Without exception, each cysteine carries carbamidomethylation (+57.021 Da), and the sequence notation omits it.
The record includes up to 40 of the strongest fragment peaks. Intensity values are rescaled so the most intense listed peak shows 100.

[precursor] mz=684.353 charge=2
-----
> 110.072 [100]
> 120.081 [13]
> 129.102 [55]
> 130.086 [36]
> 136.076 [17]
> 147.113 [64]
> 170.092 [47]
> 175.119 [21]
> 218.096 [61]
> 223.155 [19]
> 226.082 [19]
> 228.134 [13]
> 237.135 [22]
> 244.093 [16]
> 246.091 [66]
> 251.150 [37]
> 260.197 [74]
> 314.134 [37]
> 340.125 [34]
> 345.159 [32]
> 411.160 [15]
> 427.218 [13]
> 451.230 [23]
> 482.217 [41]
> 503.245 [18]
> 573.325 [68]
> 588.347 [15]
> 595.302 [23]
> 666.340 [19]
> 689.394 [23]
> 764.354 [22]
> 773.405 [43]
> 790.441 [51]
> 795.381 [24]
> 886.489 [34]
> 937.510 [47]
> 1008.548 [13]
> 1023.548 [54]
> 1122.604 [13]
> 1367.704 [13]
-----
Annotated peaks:
110.07,immonium H
129.10,y1-H2O
130.09,y1-NH3
147.11,y1
218.10,a2
223.16,internal HL-CO
237.14,internal VH
246.09,b2
251.15,internal HL
260.20,y2
314.13,internal PTD
345.16,b3
427.22,internal PTDL
451.23,internal HLAE
482.22,b4
573.33,y5
595.30,b5
666.34,b6
773.41,y7
795.38,b7
886.49,y8
1023.55,y9
1367.70,p
Best hit: NMVHLAEPTDLK
Confidence: almost certain
Other possibilities: none found
Calculated mass: 1366.6915 Da; Bonds covered: 8 of 11; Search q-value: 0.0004; Protein's organism: Spodoptera frugiperda; Measured neutral mass: 1366.691 Da

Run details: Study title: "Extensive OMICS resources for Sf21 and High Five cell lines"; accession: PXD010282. Species listed for the study: Spodoptera frugiperda and Trichoplusia ni. Recorded for this sample: strain: Sf21; material: cells; extract: tryptic peptides, high pH reversed-phase prefractionated; method: MaxQuant Andromeda peak list, HCD FTMS. Digestion: trypsin. Multiply charged fragments may be listed at their singly charged m/z, since the data were charge-deconvoluted.